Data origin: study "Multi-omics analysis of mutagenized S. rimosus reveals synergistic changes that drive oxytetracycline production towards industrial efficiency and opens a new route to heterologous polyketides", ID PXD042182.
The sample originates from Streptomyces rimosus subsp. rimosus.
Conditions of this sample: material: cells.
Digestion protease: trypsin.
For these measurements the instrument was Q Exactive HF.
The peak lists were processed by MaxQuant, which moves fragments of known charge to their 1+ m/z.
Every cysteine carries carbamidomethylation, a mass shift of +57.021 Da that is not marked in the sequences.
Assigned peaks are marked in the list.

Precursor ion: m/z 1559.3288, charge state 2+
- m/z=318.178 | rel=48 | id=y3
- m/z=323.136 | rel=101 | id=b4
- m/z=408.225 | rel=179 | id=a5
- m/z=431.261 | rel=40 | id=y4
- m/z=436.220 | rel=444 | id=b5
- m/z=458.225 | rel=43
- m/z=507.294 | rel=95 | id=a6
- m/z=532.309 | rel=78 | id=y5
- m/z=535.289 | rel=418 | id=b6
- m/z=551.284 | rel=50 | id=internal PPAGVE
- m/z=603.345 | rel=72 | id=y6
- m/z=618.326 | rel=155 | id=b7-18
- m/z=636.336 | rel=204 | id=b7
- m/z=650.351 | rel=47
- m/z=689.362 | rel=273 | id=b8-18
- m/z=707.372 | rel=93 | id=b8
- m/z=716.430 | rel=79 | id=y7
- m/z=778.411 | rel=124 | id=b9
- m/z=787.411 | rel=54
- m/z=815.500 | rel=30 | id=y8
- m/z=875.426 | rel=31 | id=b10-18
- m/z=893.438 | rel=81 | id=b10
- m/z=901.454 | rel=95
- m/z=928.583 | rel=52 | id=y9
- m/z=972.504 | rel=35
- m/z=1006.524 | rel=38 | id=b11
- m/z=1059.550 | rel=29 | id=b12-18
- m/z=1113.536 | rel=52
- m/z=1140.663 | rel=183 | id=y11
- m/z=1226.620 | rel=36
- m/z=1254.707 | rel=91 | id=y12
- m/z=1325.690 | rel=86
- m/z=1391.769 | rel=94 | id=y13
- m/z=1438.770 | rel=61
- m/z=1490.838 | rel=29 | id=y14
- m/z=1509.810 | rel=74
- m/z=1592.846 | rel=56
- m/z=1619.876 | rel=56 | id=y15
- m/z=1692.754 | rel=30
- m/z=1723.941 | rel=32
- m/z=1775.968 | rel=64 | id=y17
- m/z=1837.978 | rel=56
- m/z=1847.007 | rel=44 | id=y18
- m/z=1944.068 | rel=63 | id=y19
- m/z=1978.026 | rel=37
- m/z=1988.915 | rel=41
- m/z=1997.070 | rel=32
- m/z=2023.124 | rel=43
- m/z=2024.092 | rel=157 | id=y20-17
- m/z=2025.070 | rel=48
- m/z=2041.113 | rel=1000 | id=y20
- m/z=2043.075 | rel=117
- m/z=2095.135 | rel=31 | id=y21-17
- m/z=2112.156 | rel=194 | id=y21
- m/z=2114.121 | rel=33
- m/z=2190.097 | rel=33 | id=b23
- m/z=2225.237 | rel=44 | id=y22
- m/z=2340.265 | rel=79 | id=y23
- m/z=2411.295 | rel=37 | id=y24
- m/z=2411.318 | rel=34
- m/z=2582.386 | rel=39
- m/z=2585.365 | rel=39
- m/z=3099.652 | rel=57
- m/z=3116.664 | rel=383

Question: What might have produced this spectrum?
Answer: [-17.0265]-QGPGLVTAADIAPPAGVEVHNPDLVLATLNGK
Assignment confidence: confident
Other candidates: none in contention

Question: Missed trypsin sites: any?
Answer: No, none.

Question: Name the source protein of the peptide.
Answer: DNA-directed RNA polymerase subunit alpha (rpoA, A0ABY3Z5Y0), residues 100 to 131.

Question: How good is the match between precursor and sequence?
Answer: The m/z calculates to 1559.3326, so the error is -2.4 ppm.

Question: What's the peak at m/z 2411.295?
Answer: The ion y24 accounts for m/z 2411.295: the last 24 residues (ADIAPPAGVEVHNPDLVLATLNGK), charge 1+.